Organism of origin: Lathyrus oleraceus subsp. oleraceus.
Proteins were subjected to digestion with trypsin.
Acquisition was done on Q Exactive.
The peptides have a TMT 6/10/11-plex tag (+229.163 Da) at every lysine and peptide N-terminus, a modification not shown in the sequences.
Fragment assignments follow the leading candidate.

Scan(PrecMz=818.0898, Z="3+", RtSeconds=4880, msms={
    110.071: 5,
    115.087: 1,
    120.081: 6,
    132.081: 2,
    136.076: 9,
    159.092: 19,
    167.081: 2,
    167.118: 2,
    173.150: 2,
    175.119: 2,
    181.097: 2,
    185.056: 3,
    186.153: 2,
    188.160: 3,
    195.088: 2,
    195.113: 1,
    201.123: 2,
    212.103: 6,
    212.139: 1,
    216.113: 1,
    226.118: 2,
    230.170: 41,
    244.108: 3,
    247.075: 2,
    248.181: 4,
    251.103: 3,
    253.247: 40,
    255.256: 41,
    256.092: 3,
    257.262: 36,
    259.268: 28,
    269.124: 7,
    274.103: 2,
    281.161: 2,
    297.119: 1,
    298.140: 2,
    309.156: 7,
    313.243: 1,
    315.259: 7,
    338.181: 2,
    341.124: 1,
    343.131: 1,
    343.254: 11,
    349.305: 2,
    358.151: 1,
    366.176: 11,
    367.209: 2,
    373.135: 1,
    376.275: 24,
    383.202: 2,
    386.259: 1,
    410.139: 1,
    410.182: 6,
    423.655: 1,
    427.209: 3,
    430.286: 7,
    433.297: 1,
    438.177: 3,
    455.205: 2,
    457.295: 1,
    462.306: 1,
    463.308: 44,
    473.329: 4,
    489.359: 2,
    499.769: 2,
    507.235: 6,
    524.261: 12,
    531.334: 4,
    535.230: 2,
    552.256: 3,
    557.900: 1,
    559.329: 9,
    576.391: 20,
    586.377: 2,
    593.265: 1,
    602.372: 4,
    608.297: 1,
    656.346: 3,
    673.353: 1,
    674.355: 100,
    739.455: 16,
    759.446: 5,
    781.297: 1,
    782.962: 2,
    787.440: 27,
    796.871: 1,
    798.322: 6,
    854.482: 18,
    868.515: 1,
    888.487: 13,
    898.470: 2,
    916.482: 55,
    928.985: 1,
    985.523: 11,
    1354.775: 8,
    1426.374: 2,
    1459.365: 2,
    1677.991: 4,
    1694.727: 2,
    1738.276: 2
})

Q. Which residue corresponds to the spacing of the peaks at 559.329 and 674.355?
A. Gap: 115.026 | Match: aspartate (D) | Residue mass: 115.027

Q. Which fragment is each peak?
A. 376.275 is y1 +K; 463.308 is y2 +S; 576.391 is y3 +L; 739.455 is y4 +Y; 854.482 is y5 +D; 985.523 is y6 +M; 343.254 is b1 +I; 430.286 is b2 +S; 559.329 is b3 +E; 674.355 is b4 +D; 787.440 is b5 +I; 916.482 is b6 +E; 656.346 is b4-H2O; 898.470 is b6-H2O; 315.259 is a1; 531.334 is a3; 759.446 is a5; 888.487 is a6; 167.118 is int. PP-CO; 195.113 is int. PP; 201.123 is int. LS; 212.103 is int. PN; 216.113 is int. GW-CO; 244.108 is int. GW; 247.075 is int. MD; 269.124 is int. PNG; 309.156 is int. PPN; 358.151 is int. NGW; 366.176 is int. PPNG; 410.139 is int. MDY; 455.205 is int. PNGW; 552.256 is int. PPNGW; 136.076 is immonium Y; 159.092 is immonium W; 230.170 is intact tag

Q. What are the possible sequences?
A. ISEDIEPPNGWMDYLSK
Conf.: confident

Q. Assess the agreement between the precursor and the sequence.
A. The expected m/z is 818.0872, making the error +3.2 ppm.

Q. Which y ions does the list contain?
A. y1, y2, y3, y4, y5 and y6.

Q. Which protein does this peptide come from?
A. Bet v I/Major latex protein domain-containing protein (KIW84_044613, A0A9D5AQL9, Pisum sativum), residues 156 to 172 (not unique: other genes encoding it, 1).